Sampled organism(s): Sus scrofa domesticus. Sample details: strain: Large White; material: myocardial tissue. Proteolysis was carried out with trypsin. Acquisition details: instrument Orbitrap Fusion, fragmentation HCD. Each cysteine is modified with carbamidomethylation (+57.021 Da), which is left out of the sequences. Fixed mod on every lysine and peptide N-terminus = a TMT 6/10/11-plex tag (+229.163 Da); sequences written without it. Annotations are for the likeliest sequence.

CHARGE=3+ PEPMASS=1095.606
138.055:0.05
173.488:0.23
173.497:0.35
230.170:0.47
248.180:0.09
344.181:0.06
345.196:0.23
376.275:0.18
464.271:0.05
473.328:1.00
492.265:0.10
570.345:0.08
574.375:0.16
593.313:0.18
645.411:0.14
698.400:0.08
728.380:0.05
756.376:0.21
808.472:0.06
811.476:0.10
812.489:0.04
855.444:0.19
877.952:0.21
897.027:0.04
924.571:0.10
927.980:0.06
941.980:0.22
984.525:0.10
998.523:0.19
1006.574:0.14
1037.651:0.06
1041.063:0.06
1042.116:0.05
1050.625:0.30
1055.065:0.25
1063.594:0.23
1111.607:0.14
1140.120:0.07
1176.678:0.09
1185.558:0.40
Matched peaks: 376.275 (y1), 473.328 (y2), 574.375 (y3), 645.411 (y4), 808.472 (y5), 1006.574 (y7), 1063.594 (y8), 1176.678 (y9), 1050.625 (y15++), 345.196 (b1), 492.265 (b2), 593.313 (b3), 756.376 (b4), 855.444 (b5), 1185.558 (b8), 877.952 (b11++), 941.980 (b12++), 998.523 (b13++), 1055.065 (b14++), 1111.607 (b15++), 1140.120 (b16++), 1042.116 (y15-NH3++), 464.271 (a2), 728.380 (a4), 570.345 (int. DPK), 698.400 (int. QDPK), 924.571 (int. PKDQLL), 230.170 (tag ion)
Candidates:
1) DFTYVSQDPKDQLLLGPTYATPK, high, 99%
PTMs: only the fixed ones
Protein's organism: Sus scrofa
Neutral mass: 3283.796 Da
Order not fixed by the main ion series: S6-D8, P9-D11, P17-T18